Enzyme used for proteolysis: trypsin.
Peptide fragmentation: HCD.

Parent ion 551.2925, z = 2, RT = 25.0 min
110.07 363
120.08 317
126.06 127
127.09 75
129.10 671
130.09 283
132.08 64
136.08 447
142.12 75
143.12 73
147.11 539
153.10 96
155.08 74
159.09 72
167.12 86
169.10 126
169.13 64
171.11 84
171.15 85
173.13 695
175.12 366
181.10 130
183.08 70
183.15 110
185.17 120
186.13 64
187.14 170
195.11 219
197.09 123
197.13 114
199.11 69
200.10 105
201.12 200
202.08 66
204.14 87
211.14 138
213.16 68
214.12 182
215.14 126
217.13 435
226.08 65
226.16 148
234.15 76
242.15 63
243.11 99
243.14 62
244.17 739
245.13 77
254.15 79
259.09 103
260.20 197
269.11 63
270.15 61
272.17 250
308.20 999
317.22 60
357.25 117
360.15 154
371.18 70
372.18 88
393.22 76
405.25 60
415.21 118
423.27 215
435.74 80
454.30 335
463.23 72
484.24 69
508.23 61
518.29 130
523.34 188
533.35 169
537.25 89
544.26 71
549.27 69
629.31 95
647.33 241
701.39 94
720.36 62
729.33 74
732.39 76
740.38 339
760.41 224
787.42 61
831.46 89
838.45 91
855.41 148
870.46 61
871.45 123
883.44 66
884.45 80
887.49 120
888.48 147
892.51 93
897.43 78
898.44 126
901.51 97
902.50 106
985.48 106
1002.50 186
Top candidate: VNQLEEEIK - 99%
Calculated mass: 1100.5714 Da
Mass error: -0.8 ppm
Matched intensity: 21%
Bond coverage: 6 of 8
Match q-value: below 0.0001
Measured neutral mass: 1100.570 Da
Stretches of unproven order: V1-N2
Assigned peaks:
129.10 y(1)-H2O+
130.09 y(1)-NH3+
147.11 y(1)+
186.13 a(2)+
197.09 b(2)-NH3+
214.12 b(2)+
260.20 y(2)+
435.74 y(7)-H2O++
518.29 y(4)+
629.31 y(5)-H2O+
647.33 y(5)+
760.41 y(6)+
870.46 y(7)-H2O+
871.45 y(7)-NH3+
888.48 y(7)+
985.48 y(8)-NH3+